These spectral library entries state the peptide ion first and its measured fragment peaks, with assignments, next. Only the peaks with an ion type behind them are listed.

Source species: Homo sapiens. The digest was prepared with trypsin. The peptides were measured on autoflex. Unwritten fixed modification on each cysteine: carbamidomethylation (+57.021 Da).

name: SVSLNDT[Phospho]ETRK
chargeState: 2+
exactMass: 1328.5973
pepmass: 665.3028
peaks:
1143.517[76] y9+
1126.492[16] y9-NH3+
1045.526[46] y9-H3PO4+
1009.376[11] b9-H2O+
958.496[25] y8-H3PO4+
943.374[39] y7+
926.365[23] b8+
845.408[75] y7-H3PO4+
731.355[41] y6-H3PO4+
657.287[16] parent-NH3++ M+1
656.782[11] parent-NH3++
656.301[14] parent-H2O++
616.339[39] y5-H3PO4+
616.317[100] parent-H3PO4++
616.286[46] b6+
572.251[52] y9++
533.299[11] y4+
528.741[43] y8++
523.263[46] y9-H3PO4++
369.215[30] b4-H2O+
315.164[23] int SLN
256.128[20] b3-H2O+
Reliability: 90%
Alternatives: SVSLNDTET[Phospho]RK, 10%

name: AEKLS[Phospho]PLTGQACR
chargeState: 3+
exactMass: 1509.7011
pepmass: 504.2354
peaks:
819.408[6] b7+
721.423[43] b7-H3PO4+
720.344[6] y12++
692.308[100] y6+
655.808[4] y11++
608.343[25] b6-H3PO4+
591.264[72] y5+
535.236[7] y9++
534.245[31] y4+
526.215[6] y9-H2O++
516.233[7] y4-H2O+
511.283[18] b5-H3PO4+
471.574[6] parent-H3PO4+++
443.215[5] y8-NH3++
442.721[10] y8-H2O++
411.737[5] b8-H3PO4++
406.181[15] y3+
337.656[4] y6-H2O++
335.150[11] y2+
305.132[5] b5++
304.670[5] b6-H3PO4++
Reliability: 99%

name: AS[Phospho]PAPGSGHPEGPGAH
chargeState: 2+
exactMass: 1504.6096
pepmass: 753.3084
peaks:
1181.520[1] b14-H3PO4+
1099.490[21] y12+
1002.436[1] y11+
945.418[3] y10+
858.375[3] y9+
842.315[4] b9+
801.357[2] y8+
744.336[6] b9-H3PO4+
744.299[4] parent-H2O++
704.321[100] parent-H3PO4++
664.303[15] y7+
634.293[20] y14++
626.790[1] b15-H3PO4++
567.252[2] y6+
550.265[3] b7-H3PO4+
550.247[21] y12++
438.210[5] y5+
407.129[9] b4+
381.186[3] y4+
336.094[1] b3+
309.152[5] b4-H3PO4+
238.118[2] b3-H3PO4+
Reliability: 99%

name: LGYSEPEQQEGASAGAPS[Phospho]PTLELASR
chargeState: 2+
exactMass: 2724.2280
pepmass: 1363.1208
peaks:
1564.735[9] y16+
1436.693[7] y14+
1338.697[19] y14-H3PO4+
1278.604[20] y12+
1272.545[6] b12-NH3+
1251.656[11] y13-H3PO4+
1221.597[7] y11+
1218.534[6] b11+
1180.630[27] y12-H3PO4+
1161.502[19] b10+
1150.547[49] y10+
1123.608[16] y11-H3PO4+
1088.494[39] y21++
1079.484[11] y21-H2O++
1053.495[6] y9+
1052.568[90] y10-H3PO4+
1039.501[17] y21-H3PO4++
1032.464[22] b9+
904.401[32] b8+
886.497[100] y8+
789.441[6] y7+
776.338[16] b7+
758.332[6] b7-H2O+
688.392[24] y6+
612.258[35] int PEQQE
575.310[66] y5+
550.250[22] b5+
532.238[13] b5-H2O+
483.217[16] int PEQQ
446.270[34] y4+
421.205[9] b4+
355.158[34] int PEQ
334.176[7] b3+
333.188[8] y3+
262.151[16] y2+
Reliability: 99%